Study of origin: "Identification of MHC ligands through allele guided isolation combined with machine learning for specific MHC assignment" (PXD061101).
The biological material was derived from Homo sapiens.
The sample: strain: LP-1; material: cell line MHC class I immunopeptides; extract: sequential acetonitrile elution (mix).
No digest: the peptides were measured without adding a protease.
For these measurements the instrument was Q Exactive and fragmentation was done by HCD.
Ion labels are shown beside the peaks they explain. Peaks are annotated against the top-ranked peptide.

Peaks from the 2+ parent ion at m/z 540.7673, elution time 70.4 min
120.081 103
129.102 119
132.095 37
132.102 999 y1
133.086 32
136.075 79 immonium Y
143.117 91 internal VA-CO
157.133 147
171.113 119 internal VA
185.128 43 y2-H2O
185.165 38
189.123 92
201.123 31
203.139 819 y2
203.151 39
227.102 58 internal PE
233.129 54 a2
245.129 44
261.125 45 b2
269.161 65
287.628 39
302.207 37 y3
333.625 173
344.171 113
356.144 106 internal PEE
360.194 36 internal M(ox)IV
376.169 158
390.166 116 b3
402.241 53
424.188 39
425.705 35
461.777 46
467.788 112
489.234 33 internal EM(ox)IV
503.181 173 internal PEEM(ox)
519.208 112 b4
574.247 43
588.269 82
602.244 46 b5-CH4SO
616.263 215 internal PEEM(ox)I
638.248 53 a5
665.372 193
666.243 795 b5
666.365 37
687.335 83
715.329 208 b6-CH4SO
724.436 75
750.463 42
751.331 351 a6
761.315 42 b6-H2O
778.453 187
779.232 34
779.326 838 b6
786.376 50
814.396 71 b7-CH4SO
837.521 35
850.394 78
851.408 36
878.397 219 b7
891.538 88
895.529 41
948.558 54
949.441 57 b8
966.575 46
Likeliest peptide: YPEEM(ox)IVAL, secure, 99%
Theoretical neutral mass: 1079.5209 Da; Precursor mass error: -0.8 ppm; Explained intensity: 68%; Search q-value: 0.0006; Protein match: Regulation of nuclear pre-mRNA domain-containing protein 2 (RPRD2, Q5VT52); Position in protein: 133-141; Protein's organism: Homo sapiens; Measured neutral mass: 1079.520 Da